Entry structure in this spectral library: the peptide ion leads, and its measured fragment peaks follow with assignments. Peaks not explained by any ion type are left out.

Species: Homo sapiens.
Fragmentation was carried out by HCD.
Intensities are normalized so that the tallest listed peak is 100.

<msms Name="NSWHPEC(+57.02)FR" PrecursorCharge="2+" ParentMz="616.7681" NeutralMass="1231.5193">
<Mz>87.056 110.072 120.081 159.092 174.087 175.119 184.072 202.082 296.150 324.145 354.661 370.153 388.163 423.190 482.219 497.224 525.220 559.751 608.254 611.263 691.286 708.313 845.372 1031.451</Mz>
<int>7 47 3 33 6 8 3 7 3 8 3 6 9 14 6 7 10 3 8 3 4 100 22 6</int>
<assignment>"a(1)+" "immonium H" "immonium F" "immonium W" "a(2)+" "y(1)+" "b(2)-H2O+" "b(2)+" "int(WH-CO)" "int(WH)" "y(5)++" "b(3)-H2O+" "b(3)+" "y(6)++" "y(3)+" "a(4)+" "b(4)+" "y(8)++" "precursor-NH3++" "y(4)+" "y(5)-NH3+" "y(5)+" "y(6)+" "y(7)+"</assignment>
</msms>
Assignment confidence: secure

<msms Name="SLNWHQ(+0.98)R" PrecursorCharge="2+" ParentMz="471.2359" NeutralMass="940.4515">
<Mz>110.072 159.093 173.130 175.120 201.125 228.136 267.110 286.153 304.164 305.643 314.156 315.169 324.148 362.665 371.179 424.197 438.195 441.224 567.233 610.280 627.305 724.323 741.348</Mz>
<int>4 5 100 29 15 2 5 3 14 3 3 4 5 3 5 6 3 40 2 2 33 18 62</int>
<assignment>"immonium H" "immonium W" "a(2)+" "y(1)+" "b(2)+" "int(LN)" "int(HQ(+0.98))" "y(2)-H2O+" "y(2)+" "y(4)-NH3++" "y(4)++" "b(3)+" "int(WH)" "y(5)-NH3++" "y(5)++" "y(3)-NH3+" "int(NWH)" "y(3)+" "int(NWHQ(+0.98))" "y(4)-NH3+" "y(4)+" "y(5)-NH3+" "y(5)+"</assignment>
</msms>
Assignment confidence: secure

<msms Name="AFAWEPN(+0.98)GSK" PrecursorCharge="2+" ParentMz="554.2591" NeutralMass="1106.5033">
<Mz>120.081 129.102 130.086 147.113 159.092 191.118 219.113 230.129 234.145 258.123 270.108 290.150 291.166 316.129 342.129 357.140 387.164 388.182 406.193 485.235 503.245 614.277 632.288 818.367 889.405</Mz>
<int>23 10 5 9 18 69 41 9 7 13 3 8 19 5 4 4 4 4 24 20 100 19 12 11 15</int>
<assignment>"immonium F" "y(1)-H2O+" "y(1)-NH3+" "y(1)+" "immonium W" "a(2)+" "b(2)+" "int(AW-CO)" "y(2)+" "int(AW)" "int(PN(+0.98)G)" "b(3)+" "y(3)+" "int(WE)" "int(EPN(+0.98))" "int(PN(+0.98)GS)" "int(AWE)" "y(4)-H2O+" "y(4)+" "y(5)-H2O+" "y(5)+" "y(6)-H2O+" "y(6)+" "y(7)+" "y(8)+"</assignment>
</msms>
Assignment confidence: secure

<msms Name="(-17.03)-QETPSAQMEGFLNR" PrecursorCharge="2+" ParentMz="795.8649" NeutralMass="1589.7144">
<Mz>120.081 157.097 167.081 175.119 185.092 200.103 238.118 256.129 289.161 342.129 384.188 402.247 508.203 526.216 549.315 579.238 606.336 616.792 617.290 625.303 644.270 717.370 725.311 735.378 866.418 976.473 977.458 994.477 1065.517 1152.551 1249.605</Mz>
<int>23 19 24 21 26 10 26 16 24 17 42 29 36 13 14 26 79 13 13 76 13 11 10 63 100 16 23 81 49 35 20</int>
<assignment>"immonium F" "int(PS-CO)" "int(PS-H2O)" "y(1)+" "int(PS)" "int(AQ)" "int(PSA-H2O)" "int(PSA)" "y(2)+" "b(3)+" "int(PSAQ)" "y(3)+" "b(5)-H2O+" "b(5)+" "y(4)+" "b(6)-H2O+" "y(5)+" "y(11)-NH3++" "y(11)-NH3++ M+1" "y(11)++" "int(PSAQME)" "y(6)-H2O+" "b(7)+" "y(6)+" "y(7)+" "y(8)-H2O+" "y(8)-NH3+" "y(8)+" "y(9)+" "y(10)+" "y(11)+"</assignment>
</msms>
Assignment confidence: secure

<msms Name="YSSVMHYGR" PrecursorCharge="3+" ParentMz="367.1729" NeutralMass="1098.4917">
<Mz>110.073 136.077 147.078 159.114 175.073 175.121 187.109 223.110 232.142 241.114 251.105 256.132 266.637 269.109 273.137 274.142 301.132 332.158 378.180 381.693 395.207 425.209 432.173 459.719 468.726 515.242 532.268 663.309 762.380</Mz>
<int>11 100 4 15 6 5 5 11 9 2 3 13 25 7 2 6 3 16 2 7 32 11 2 2 18 2 43 45 8</int>
<assignment>"immonium H" "immonium Y" "int(SS-CO)" "int(SV-CO)" "int(SS)" "y(1)+" "int(SV)" "a(2)+" "y(2)+" "int(MH-CO)" "b(2)+" "int(SSV-H2O)" "y(4)++" "int(MH)" "int(HY-CO)" "int(SSV)" "int(HY)" "y(5)++" "y(3)-NH3+" "y(6)++" "y(3)+" "y(7)++" "int(MHY)" "y(8)-H2O++" "y(8)++" "y(4)-NH3+" "y(4)+" "y(5)+" "y(6)+"</assignment>
</msms>
Assignment confidence: secure